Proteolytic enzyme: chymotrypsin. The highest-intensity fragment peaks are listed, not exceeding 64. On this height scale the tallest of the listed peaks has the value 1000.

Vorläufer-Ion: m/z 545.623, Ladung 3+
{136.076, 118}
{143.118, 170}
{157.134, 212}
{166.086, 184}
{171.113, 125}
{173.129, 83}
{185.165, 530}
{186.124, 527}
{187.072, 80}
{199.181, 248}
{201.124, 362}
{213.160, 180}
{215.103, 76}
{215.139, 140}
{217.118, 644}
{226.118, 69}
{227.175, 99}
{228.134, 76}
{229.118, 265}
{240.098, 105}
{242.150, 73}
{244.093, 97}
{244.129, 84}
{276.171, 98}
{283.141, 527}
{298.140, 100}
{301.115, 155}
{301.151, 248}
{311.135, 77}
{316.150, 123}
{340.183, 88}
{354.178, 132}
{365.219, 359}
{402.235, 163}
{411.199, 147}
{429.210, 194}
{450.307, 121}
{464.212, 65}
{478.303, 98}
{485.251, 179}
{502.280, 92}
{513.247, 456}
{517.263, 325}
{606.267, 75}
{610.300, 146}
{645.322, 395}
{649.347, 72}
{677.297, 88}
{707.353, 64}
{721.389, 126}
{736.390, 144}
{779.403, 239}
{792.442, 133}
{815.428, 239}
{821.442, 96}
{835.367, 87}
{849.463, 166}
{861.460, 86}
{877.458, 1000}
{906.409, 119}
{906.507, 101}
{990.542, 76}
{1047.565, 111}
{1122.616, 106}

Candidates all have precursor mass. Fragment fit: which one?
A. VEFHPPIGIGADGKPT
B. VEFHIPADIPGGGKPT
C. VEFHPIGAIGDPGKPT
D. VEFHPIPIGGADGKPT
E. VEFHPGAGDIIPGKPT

Answer: A
b and y ion matches: 14 for A, 5 for B, 6 for C, 11 for D and 6 for E.

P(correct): 99%
Interpreted peaks: 201.124 [a2], 217.118 [y2], 228.134 [int(GIG)], 229.118 [b2], 242.150 [int(IGA)], 244.093 [int(GAD)], 301.115 [int(GADG)], 301.151 [int(DGK)], 354.178 [b6^2], 365.219 [int(PPIG)], 402.235 [y4], 478.303 [int(PPIGI)], 485.251 [a4], 513.247 [b4], 517.263 [y5], 610.300 [b5], 645.322 [y7], 707.353 [b6], 815.428 [y9], 849.463 [a8], 877.458 [b8], 990.542 [b9], 1047.565 [b10], 1122.616 [y12]